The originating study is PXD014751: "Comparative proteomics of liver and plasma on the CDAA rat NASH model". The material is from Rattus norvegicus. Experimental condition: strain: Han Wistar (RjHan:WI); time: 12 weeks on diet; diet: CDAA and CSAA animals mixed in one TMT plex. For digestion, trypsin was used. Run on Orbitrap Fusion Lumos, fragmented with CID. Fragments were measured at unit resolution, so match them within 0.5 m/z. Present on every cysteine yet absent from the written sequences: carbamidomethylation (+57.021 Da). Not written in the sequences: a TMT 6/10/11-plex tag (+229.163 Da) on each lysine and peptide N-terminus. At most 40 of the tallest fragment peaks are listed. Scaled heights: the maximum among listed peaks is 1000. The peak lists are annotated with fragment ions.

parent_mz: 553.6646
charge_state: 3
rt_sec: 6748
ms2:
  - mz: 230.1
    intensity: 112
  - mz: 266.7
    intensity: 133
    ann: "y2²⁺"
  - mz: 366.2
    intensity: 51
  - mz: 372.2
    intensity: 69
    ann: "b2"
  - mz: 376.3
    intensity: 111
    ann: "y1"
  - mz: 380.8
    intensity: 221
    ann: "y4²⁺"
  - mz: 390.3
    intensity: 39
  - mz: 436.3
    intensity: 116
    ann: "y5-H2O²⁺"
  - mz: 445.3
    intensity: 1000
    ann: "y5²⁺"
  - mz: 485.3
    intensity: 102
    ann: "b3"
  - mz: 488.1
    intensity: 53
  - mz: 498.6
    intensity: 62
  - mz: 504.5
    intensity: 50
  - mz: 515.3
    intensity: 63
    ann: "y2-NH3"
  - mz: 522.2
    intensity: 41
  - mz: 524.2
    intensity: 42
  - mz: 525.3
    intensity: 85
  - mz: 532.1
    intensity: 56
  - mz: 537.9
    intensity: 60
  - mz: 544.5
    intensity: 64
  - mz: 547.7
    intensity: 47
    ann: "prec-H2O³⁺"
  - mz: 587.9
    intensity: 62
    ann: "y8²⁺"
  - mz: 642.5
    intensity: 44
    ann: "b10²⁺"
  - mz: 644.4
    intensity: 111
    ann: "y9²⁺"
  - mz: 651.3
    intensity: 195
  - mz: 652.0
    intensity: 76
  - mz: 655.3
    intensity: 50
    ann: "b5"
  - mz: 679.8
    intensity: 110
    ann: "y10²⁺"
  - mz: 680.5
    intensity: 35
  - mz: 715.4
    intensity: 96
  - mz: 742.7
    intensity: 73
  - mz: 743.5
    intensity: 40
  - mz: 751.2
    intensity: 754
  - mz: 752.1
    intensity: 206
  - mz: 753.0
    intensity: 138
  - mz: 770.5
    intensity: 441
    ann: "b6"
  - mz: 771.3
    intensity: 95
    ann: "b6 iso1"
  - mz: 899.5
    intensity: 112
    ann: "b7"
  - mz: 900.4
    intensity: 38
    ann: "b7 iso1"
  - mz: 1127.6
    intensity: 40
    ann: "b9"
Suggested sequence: AALAVDEVERK
Assignment confidence: 0.99
Mods: only the fixed ones
Theoretical neutral mass: 1657.9769 Da
Precursor mass error: -2.9 ppm
Explained intensity: 56%
Bond coverage: 8 of 10
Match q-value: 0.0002
Observed mass: 1657.972 Da
Order not fixed by the main ion series: A4-V5, V8-E9